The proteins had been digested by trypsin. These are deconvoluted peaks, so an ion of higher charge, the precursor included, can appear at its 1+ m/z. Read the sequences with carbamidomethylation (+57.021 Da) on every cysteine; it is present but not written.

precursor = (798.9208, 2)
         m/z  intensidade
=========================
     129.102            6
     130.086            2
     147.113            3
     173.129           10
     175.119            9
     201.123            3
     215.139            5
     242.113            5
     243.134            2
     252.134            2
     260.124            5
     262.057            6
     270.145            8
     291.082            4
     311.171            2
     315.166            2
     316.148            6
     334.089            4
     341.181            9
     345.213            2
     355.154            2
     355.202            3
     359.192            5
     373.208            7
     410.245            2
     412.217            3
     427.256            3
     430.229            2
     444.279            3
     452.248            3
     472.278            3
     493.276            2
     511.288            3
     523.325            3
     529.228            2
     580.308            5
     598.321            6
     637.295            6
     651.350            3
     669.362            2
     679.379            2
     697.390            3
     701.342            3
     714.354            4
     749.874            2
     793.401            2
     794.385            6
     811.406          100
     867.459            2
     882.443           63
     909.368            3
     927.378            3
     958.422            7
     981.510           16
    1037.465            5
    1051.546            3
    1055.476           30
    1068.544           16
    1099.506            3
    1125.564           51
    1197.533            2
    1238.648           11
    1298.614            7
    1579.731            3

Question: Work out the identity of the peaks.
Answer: 175.12 y1 | 242.11 internal STA-H2O | 260.12 internal STA | 270.15 b3-H2O | 315.17 internal GSVA | 341.18 b4-H2O | 359.19 b4 | 373.21 internal STAL | 444.28 a5 | 472.28 b5 | 511.29 b6-H2O | 598.32 b7-H2O | 697.39 b8-H2O | 714.35 y7 | 793.40 y8-H2O | 794.39 y8-NH3 | 811.41 y8 | 882.44 y9 | 981.51 y10 | 1068.54 y11 | 1125.56 y12 | 1238.65 y13

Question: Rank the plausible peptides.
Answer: {"VSTALGSVAPPANAADR": "very strong"}

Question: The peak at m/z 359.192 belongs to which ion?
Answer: m/z 359.192 is due to b4, that is, the first 4 residues (VSTA), charge 1+.

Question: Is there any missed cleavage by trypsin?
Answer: Zero missed sites.